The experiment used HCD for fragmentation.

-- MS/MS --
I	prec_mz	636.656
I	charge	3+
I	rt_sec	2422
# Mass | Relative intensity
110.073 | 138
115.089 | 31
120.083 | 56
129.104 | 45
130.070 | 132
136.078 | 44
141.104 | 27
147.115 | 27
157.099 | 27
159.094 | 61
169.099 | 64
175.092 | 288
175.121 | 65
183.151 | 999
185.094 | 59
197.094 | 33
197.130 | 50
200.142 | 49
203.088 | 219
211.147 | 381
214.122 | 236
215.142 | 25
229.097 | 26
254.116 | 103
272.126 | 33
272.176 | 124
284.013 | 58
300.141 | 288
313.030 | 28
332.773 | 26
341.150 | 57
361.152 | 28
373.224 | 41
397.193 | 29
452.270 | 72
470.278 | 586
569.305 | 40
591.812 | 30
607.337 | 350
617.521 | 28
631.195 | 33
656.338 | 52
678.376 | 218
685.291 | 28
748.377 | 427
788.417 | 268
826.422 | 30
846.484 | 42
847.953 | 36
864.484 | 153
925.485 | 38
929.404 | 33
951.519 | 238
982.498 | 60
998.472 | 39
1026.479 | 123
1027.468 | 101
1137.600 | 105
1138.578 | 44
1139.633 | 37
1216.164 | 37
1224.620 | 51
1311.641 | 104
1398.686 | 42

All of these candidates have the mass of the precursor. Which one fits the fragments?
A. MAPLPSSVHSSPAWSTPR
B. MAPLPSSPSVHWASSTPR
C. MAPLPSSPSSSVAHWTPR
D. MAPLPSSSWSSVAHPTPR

MAPLPSSSWSSVAHPTPR, candidate D. Matched ions (b and y): 10 for A, 10 for B, 10 for C and 17 for D.

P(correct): 0.99
Identified fragments: 110.07 [Imm-H], 141.10 [int(AP-28)], 157.10 [int(PS-28)], 159.09 [Imm-W], 169.10 [int(AP)], 175.09 [a2], 175.12 [y1], 183.15 [int(PL-28)], 185.09 [int(PS)], 203.09 [b2], 211.15 [int(PL)], 254.12 [int(PSS-18)], 272.13 [int(PSS)], 272.18 [y2], 300.14 [b3], 361.15 [int(SSW)], 373.22 [y3], 452.27 [y4-18], 470.28 [y4], 569.31 [y10^2], 607.34 [y5], 656.34 [y12^2], 678.38 [y6], 748.38 [y14^2], 846.48 [y8-18], 864.48 [y8], 951.52 [y9], 1026.48 [b10-18], 1137.60 [y10], 1224.62 [y11], 1311.64 [y12], 1398.69 [y13]